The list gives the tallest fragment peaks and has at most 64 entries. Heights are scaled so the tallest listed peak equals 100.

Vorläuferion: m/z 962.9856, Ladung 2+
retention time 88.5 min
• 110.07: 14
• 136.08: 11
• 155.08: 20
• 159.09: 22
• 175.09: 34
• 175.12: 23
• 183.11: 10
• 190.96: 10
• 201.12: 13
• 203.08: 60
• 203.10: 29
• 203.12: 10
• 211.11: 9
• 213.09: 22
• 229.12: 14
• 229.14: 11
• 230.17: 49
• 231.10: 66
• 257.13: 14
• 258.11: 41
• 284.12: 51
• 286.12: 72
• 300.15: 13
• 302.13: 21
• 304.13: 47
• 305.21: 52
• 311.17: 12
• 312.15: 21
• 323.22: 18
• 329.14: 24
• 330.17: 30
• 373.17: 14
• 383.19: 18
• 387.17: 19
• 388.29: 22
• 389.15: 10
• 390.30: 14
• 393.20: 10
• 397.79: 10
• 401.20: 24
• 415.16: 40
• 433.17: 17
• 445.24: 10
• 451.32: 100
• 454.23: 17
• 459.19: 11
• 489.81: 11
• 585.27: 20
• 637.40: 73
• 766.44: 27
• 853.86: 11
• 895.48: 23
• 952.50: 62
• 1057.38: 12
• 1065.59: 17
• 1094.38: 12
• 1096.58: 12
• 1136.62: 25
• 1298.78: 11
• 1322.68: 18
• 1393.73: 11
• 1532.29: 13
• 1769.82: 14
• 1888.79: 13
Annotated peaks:
451.32: y1 +K[+304.2071]
637.40: y2 +W
766.44: y3 +E
895.48: y4 +E
952.50: y5 +G
1065.59: y6 +L
1136.62: y7 +A
1322.68: y9 +AD
1393.73: y10 +A
203.08: b2 +MA
304.13: b3 +T
433.17: b4 +E
286.12: b3-H2O
415.16: b4-H2O
585.27: b6-H2O
175.09: a2
201.12: int(EV-CO)
203.10: int(TE-CO)
211.11: int(EV-H2O)
213.09: int(TE-H2O)
229.12: int(EV)
231.10: int(TE)
258.11: int(AAD)
284.12: int(ATE-H2O)
300.15: int(EVA)
302.13: int(ATE)
312.15: int(TEV-H2O)
329.14: int(AADA)
330.17: int(TEV)
401.20: int(ATEV)
159.09: Imm-W
305.21: tag ion
Possible sequences:
#1 MATEVAADALGEEWK[+304.2071]: 99%
Molecular formula: C78[13C]7H134N18[15N]2O28S | Bonds covered: 12 of 14 | Precursor neutral mass: 1923.957 Da | Residues the ladder does not order: M1-A2, A7-D8

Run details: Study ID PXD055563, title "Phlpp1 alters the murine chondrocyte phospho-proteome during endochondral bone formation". Sampled organism(s): Mus musculus. Sample conditions: material: chondrocytes; extract: total protein (unenriched); fraction: 12. Peptides were produced with trypsin as the protease. Which instrument? Orbitrap Fusion Lumos.